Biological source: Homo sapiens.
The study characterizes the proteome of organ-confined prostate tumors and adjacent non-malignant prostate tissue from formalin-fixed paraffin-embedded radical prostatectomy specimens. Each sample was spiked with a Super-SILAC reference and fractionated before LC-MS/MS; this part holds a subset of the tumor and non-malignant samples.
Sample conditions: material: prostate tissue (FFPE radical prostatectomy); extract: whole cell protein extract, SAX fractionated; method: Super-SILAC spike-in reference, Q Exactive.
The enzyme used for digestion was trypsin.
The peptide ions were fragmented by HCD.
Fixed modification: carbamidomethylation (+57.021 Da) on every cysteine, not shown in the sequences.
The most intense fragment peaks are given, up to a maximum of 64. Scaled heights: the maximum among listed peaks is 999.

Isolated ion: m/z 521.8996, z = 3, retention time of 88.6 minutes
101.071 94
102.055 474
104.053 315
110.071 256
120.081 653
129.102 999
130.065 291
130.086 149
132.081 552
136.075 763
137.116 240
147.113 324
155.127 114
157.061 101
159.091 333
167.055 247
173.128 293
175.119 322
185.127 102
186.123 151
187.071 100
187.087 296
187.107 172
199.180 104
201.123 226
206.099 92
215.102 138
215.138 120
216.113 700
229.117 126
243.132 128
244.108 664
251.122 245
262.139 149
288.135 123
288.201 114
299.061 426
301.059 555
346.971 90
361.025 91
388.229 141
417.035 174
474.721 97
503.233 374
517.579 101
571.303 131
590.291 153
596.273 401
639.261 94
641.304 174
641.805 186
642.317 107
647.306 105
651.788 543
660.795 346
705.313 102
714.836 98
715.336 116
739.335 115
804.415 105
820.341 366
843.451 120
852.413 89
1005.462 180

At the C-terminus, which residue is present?
R (arginine).

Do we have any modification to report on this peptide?
No modifications to list.

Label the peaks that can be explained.
E immonium at 102.055, W immonium at 159.091, y1 at 175.119, a2 at 216.113, b2 at 244.108, y3 at 388.229, y8(2+) at 474.721, y9(2+) at 503.233, y5 at 590.291, y10(2+) at 596.273, y11-H2O(2+) at 651.788, y11(2+) at 660.795, y6 at 705.313, y7 at 820.341, y9 at 1005.462

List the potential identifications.
GWEWGKDDSDNVR
Assignment confidence: near certain

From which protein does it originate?
OTU domain-containing protein 7B (OTUD7B, Q6GQQ9), residues 398 to 410.

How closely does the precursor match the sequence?
Error in ppm: +1.3 (calculated m/z 521.8989).

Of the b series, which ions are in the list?
b2.

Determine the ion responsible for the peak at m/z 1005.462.
m/z 1005.462 is y9: the last 9 residues (GKDDSDNVR), charge 1+.